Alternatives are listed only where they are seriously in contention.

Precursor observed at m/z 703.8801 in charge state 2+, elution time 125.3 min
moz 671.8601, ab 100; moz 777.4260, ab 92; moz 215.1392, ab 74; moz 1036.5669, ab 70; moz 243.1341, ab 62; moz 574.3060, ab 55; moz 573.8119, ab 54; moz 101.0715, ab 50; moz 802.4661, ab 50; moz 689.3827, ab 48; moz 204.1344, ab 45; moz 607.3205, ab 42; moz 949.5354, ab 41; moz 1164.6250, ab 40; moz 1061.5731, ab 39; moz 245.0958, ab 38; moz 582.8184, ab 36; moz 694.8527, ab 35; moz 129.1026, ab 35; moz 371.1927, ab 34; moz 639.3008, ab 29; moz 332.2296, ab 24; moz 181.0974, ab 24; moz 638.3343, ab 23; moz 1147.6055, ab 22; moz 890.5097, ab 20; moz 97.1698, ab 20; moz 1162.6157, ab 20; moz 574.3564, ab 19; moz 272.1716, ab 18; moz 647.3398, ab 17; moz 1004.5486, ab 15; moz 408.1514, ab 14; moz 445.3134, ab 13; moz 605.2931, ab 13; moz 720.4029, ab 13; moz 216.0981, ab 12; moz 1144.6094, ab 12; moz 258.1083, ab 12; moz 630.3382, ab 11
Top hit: LEQSFIDELKGK [99%]
Mods: none; Molecular formula: C63H103N15O21; Matched intensity: 61%; Protein: Methionine--tRNA ligase, cytoplasmic (MetRS, A1ZBE9); Residues: 797-808; Organism: Drosophila melanogaster
Ion assignments:
immonium Q 101.0715
y_1-H2O 129.1026
y_2 204.1344
a_2 215.1392
int. QS 216.0981
b_2 243.1341
int. EQ 258.1083
y_3 332.2296
b_3 371.1927
y_4 445.3134
y_10-H2O²⁺ 573.8119
y_10-NH3²⁺ 574.3060
y_5 574.3564
y_10²⁺ 582.8184
b_5 605.2931
y_11-H2O²⁺ 638.3343
y_11²⁺ 647.3398
y_6 689.3827
y_7 802.4661
y_8 949.5354
y_9 1036.5669
y_10-NH3 1147.6055
y_10 1164.6250
Another precursor seems to contribute: M(+15.99)PTGNIGISFTPR (2+), giving b_2 245.0958, y_2 272.1716, y_5 607.3205, y_6 720.4029, y_7 777.4260, y_8 890.5097, y_9 1004.5486, y_10 1061.5731, y_11 1162.6157

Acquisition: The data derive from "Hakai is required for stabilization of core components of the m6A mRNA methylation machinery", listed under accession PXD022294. The specimen is from Drosophila melanogaster. Experimental condition: strain: S2R+; material: cells; genotype: control knockdown (lacZ dsRNA). Cleaved with trypsin. Fragmentation: HCD; instrument: Q Exactive Plus.